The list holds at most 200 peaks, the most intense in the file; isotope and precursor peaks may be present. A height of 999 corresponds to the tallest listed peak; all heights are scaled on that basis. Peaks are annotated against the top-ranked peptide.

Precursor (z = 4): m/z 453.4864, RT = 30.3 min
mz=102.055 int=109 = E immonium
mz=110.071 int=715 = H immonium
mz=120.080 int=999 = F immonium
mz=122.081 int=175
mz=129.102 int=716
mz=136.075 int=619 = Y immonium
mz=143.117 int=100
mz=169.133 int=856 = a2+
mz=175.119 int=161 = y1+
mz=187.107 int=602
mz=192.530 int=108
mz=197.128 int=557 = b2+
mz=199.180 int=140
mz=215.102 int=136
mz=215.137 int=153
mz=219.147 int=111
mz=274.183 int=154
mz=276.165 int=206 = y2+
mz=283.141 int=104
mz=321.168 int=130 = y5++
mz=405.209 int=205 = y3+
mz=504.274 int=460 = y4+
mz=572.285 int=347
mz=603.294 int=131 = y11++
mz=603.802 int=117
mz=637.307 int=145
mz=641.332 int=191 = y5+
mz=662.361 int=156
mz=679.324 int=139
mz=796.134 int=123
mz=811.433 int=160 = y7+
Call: VPVFYGHAEAVHVETR
How sure: 99%
Molecular formula: C83H123N23O23 | Calculated mass: 1809.9162 Da | Error: +0.2 ppm | Bonds covered: 8 of 15 | Protein: Aspartate-semialdehyde dehydrogenase 2 (asd2, P23247) | Position in protein: 239-254 | Taxon: Vibrio cholerae | Observed mass: 1809.916 Da | Residues whose order the peaks leave open: V1-P2, V3-Y5, G6-E9, A10-V11

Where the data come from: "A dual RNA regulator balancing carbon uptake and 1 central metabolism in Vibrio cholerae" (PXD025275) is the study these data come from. The analysed material came from Vibrio cholerae O1 biovar El Tor str. N16961. Experimental condition: material: cell lysate immunoprecipitate; genotype: wild type with empty vector control; treatment: anti-FLAG pull-down; medium: LB; time: mid-log phase. The peptides result from digestion with trypsin. Mass spectrometer: Q Exactive Plus. Fragmentation method: HCD.